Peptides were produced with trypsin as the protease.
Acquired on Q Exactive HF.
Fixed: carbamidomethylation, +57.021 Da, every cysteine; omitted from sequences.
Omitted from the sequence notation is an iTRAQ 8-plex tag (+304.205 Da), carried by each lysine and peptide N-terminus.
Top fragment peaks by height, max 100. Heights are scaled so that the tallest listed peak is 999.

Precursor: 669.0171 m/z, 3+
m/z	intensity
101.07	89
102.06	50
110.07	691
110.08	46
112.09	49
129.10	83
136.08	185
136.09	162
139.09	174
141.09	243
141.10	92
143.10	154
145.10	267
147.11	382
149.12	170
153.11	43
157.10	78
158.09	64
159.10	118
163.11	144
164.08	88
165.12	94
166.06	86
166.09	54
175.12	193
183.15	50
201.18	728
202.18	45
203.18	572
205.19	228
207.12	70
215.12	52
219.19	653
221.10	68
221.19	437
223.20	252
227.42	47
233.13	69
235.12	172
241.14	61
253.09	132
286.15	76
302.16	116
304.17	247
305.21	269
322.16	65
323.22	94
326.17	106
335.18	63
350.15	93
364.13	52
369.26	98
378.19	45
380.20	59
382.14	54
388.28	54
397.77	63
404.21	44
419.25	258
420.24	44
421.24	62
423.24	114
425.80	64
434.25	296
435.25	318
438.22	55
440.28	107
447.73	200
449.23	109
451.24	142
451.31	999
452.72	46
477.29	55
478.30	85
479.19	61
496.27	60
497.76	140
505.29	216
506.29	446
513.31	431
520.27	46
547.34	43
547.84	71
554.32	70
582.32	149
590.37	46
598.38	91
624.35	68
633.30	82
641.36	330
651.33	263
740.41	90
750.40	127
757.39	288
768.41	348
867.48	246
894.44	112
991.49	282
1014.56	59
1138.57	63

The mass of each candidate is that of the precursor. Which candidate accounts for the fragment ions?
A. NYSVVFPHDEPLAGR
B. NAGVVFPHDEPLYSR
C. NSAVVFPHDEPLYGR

A.

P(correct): 99%
Fragment assignments: 102.06: imm(E), 110.07: imm(H), 112.09: imm(R-NH3), 136.08: imm(Y), 158.09: y1-NH3, 175.12: y1, 286.15: y3-NH3, 350.15: int PHD, 364.13: int HDE-H2O, 382.14: int HDE, 419.25: b1, 447.73: y8++, 479.19: int PHDE, 513.31: y5, 554.32: a2, 582.32: b2, 624.35: y6-H2O, 641.36: a3, 651.33: b3-H2O, 750.40: b4-H2O, 757.39: y7, 768.41: b4, 867.48: b5, 894.44: y8, 991.49: y9, 1014.56: b6, 1138.57: y10